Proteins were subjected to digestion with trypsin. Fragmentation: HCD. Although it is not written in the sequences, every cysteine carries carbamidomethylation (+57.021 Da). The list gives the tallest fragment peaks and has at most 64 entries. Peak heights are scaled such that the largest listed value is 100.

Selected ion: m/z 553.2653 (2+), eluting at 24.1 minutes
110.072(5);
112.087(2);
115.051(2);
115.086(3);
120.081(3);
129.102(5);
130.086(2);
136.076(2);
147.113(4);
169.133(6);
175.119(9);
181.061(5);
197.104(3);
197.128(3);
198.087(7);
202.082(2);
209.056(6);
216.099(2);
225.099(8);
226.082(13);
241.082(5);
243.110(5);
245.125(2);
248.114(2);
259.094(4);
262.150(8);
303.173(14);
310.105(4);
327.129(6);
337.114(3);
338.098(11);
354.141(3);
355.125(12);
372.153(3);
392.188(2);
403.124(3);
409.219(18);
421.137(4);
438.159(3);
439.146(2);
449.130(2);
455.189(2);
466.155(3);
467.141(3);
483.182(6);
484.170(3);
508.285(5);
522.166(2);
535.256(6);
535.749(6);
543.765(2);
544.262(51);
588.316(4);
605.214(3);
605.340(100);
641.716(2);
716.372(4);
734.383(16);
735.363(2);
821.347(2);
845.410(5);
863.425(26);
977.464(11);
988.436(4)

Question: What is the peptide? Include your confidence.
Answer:
#1 QNEEPVFSR (0.99)

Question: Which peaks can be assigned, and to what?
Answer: Imm-R-NH3 (112.087), Imm-F (120.081), PV-CO internal (169.133), y1 (175.119), PV internal (197.128), b2-H2O (225.099), b2-NH3 (226.082), EE-H2O internal (241.082), b2 (243.110), y2-NH3 (245.125), EE internal (259.094), y2 (262.150), y5(2+) (303.173), b3-H2O (354.141), b3-NH3 (355.125), b3 (372.153), y3-NH3 (392.188), y3 (409.219), b4-H2O (483.182), b4-NH3 (484.170), y4 (508.285), p-H2O(2+) (544.262), y5-NH3 (588.316), y5 (605.340), y6-H2O (716.372), y6 (734.383), y7-H2O (845.410), y7 (863.425), y8 (977.464)